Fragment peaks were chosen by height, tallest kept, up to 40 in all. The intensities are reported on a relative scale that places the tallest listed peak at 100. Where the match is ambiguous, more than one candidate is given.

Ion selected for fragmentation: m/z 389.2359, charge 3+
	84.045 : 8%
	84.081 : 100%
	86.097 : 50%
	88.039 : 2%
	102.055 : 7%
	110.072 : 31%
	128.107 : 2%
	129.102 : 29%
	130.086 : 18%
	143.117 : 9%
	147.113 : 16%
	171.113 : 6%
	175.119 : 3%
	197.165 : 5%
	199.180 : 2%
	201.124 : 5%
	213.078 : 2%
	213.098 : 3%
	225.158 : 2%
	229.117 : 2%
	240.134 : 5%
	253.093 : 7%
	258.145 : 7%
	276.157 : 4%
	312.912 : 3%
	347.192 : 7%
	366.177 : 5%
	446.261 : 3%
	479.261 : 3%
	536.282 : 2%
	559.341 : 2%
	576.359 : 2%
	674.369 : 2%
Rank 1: KLIHDIVAEK - 0.99
Modifications: none | Theoretical neutral mass: 1164.6867 Da | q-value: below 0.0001 | Stretches of unproven order: K1-H4
Assignments:
y1 +K 147.113
y2 +E 276.157
y3 +A 347.192
y4 +V 446.261
y5 +I 559.341
y6 +D 674.369
y1-H2O 129.102
y1-NH3 130.086
y2-H2O 258.145
b2-NH3 225.158
internal-VA-CO 143.117
internal-VA 171.113
internal-DI-CO 201.124
internal-DI 229.117
internal-HD 253.093
internal-IHD 366.177
internal-LIHD 479.261
imm E-H2O 84.045
imm K-NH3 84.081
imm L/I 86.097
imm D 88.039
imm E 102.055
imm H 110.072

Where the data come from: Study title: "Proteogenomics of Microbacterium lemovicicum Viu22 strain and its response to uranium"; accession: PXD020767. Sampled organism(s): Microbacterium sp. LEw-1055. Conditions of this sample: strain: Viu22. Cleaved with trypsin. MS used: Q Exactive HF.